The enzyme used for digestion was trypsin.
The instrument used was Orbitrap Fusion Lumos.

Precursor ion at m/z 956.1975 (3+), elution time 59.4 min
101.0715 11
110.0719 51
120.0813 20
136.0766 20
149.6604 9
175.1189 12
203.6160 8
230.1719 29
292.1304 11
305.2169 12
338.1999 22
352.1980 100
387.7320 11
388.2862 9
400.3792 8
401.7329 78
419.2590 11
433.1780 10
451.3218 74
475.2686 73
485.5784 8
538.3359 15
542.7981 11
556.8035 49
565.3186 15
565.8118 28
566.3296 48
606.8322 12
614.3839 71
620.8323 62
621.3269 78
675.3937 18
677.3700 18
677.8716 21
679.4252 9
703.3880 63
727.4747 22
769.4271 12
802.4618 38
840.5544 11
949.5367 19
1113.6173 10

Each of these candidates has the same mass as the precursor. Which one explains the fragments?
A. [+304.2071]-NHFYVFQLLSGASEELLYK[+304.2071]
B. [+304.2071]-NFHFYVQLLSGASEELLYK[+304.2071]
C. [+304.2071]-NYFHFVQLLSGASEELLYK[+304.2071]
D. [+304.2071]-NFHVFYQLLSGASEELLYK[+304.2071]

Which one? D, [+304.2071]-NFHVFYQLLSGASEELLYK[+304.2071]. b and y ions matched: 10 for A, 11 for B, 8 for C and 15 for D.

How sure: 0.99
Peaks accounted for:
101.0715 Imm-Q
110.0719 Imm-H
120.0813 Imm-F
136.0766 Imm-Y
292.1304 int(YQ)
305.2169 whole tag
352.1980 b3++
401.7329 b4++
419.2590 b1
451.3218 y1
475.2686 b5++
538.3359 a2
556.8035 b6++
566.3296 b2
614.3839 y2
620.8323 b7++
675.3937 a3
677.3700 b8++
677.8716 b8++ iso1
703.3880 b3
727.4747 y3
802.4618 b4
840.5544 y4
949.5367 b5